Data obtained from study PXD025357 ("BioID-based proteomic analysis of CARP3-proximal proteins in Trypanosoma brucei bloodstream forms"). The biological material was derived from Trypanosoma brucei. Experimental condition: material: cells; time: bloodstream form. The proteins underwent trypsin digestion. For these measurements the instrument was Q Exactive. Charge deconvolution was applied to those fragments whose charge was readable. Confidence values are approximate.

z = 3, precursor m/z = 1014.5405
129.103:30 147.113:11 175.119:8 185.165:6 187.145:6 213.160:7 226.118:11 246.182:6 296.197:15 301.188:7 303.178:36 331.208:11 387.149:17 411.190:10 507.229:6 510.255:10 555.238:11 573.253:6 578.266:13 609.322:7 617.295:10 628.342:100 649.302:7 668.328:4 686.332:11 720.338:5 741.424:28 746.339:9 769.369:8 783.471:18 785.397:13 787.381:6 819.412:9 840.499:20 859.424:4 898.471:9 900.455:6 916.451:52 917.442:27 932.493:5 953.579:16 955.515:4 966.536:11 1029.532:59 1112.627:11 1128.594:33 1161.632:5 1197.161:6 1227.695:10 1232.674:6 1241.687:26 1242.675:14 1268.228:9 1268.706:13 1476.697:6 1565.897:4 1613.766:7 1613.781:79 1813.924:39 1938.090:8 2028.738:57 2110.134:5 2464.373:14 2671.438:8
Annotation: 129.10 [y1-H2O]; 147.11 [y1]; 246.18 [y2]; 507.23 [b5]; 578.27 [b6]; 649.30 [b7]; 720.34 [b8]; 783.47 [y15++]; 787.38 [b17++]; 819.41 [b9]; 932.49 [b10]; 1161.63 [y23++]; 1197.16 [y24++]; 1227.70 [y12]; 1232.67 [y25++]; 1476.70 [b16]; 1565.90 [y15]; 1938.09 [y19]; 2110.13 [y21]; 2464.37 [y25]
Leading candidate: GSPQHAAAVIGDTVGDPLKDTSGPALNILVK (probable, 90%)
Formula: C133H221N37O44
Intensity explained: 17%
Bond coverage: 12 of 30
Measured neutral mass: 3040.600 Da
Residues whose order the peaks leave open: G1-H5, G11-D12, T13-D16, L18-K19, D20-L29